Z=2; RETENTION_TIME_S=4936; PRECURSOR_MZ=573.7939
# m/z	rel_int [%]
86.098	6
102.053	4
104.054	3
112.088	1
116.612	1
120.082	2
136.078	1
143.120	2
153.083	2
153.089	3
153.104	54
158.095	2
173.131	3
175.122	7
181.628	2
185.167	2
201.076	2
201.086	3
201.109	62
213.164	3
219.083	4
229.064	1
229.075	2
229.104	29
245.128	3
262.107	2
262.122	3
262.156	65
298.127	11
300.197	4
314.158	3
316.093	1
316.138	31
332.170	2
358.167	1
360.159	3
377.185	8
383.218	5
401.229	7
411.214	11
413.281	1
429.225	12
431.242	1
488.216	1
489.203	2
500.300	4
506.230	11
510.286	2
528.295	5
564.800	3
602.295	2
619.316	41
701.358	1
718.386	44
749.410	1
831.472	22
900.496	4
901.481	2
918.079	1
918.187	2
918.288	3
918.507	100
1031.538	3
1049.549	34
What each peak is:
| m/z | ion |
|---|---|
| 175.12 | y1 |
| 262.16 | y2 |
| 377.19 | y3 |
| 506.23 | y4 |
| 619.32 | y5 |
| 718.39 | y6 |
| 831.47 | y7 |
| 918.51 | y8 |
| 1049.55 | y9 |
| 229.10 | b2 |
| 316.14 | b3 |
| 429.23 | b4 |
| 528.30 | b5 |
| 158.10 | y1-NH3 |
| 245.13 | y2-NH3 |
| 360.16 | y3-NH3 |
| 488.22 | y4-H2O |
| 489.20 | y4-NH3 |
| 701.36 | y6-NH3 |
| 900.50 | y8-H2O |
| 901.48 | y8-NH3 |
| 1031.54 | y9-H2O |
| 298.13 | b3-H2O |
| 411.21 | b4-H2O |
| 510.29 | b5-H2O |
| 201.11 | a2 |
| 401.23 | a4 |
| 500.30 | a5 |
| 564.80 | precursor-H2O²⁺ |
| 185.17 | int(LV-CO) |
| 213.16 | int(LV) |
| 219.08 | int(MS) |
| 300.20 | int(SLV) |
| 314.16 | int(MSL-H2O) |
| 332.17 | int(MSL) |
| 358.17 | int(LED) |
| 413.28 | int(SLVL) |
| 431.24 | int(MSLV) |
| 86.10 | Imm-L/I |
| 104.05 | Imm-M |
| 112.09 | Imm-R-NH3 |
Peptide call: PMSLVLEDSR
Probability correct: 0.99
Molecular formula: C48H83N13O17S
Monoisotopic mass: 1145.5751 Da
Matched intensity: 84%
Cleavages seen: 9 of 9
Specificity: one end was not made by the enzyme

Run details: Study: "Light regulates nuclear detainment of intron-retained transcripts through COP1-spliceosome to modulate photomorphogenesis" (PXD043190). The sample was prepared from Arabidopsis thaliana. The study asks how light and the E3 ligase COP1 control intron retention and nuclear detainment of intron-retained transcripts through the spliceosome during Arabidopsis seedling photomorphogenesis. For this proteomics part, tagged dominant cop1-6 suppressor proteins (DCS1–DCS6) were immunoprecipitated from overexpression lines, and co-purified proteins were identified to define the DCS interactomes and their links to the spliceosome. Conditions of this sample: genotype: DCS3 overexpression (HA tag); treatment: immunoprecipitation bait DCS3 (HA tag). The digesting enzyme was trypsin. Spectra were recorded on Orbitrap Fusion using HCD fragmentation.